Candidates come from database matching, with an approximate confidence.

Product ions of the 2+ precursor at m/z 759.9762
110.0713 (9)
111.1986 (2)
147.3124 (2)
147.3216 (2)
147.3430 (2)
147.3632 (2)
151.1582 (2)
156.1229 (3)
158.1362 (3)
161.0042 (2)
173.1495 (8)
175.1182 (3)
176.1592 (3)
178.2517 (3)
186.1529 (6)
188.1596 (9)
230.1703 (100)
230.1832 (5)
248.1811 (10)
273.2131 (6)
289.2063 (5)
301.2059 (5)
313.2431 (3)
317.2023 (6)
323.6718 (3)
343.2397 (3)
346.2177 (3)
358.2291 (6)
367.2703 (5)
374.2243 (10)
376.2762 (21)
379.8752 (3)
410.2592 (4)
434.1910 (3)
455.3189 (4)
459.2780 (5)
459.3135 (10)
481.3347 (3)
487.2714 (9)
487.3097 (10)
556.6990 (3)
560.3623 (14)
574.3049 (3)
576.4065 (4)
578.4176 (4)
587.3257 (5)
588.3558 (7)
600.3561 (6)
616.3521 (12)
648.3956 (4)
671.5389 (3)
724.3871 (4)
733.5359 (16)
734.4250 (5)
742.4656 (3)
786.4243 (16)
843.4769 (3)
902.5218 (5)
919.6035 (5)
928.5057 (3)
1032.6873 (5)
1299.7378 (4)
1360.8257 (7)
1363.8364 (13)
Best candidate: (tmt)-AGELADK(tmt)K(tmt)
Probability correct: 98%
Could also be: n/a
Mods: a TMT 6/10/11-plex tag on the N-terminus, a TMT 6/10/11-plex tag on K7 and a TMT 6/10/11-plex tag on K8; Theoretical neutral mass: 1517.9386 Da; Mass error: -0.5 ppm; Bonds covered: 6 of 7; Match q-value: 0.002; Protein match: Probable ATP-dependent RNA helicase DDX23 (DDX23, Q9BUQ8); Taxon: Homo sapiens; Observed mass: 1517.938 Da; Order not shown by the fragments: A5-D6
Ions assigned: whole tag = 230.1703; a1 = 273.2131; b1 = 301.2059; b2 = 358.2291; y1 = 376.2762; a3 = 459.2780; b3 = 487.2714; b4 = 600.3561; y2 = 733.5359; b6 = 786.4243; y4 = 919.6035; y5 = 1032.6873

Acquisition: The sample is from Homo sapiens. The sample: material: secretome (cell culture supernatant). Protein digestion was performed with trypsin. The data come from Q Exactive.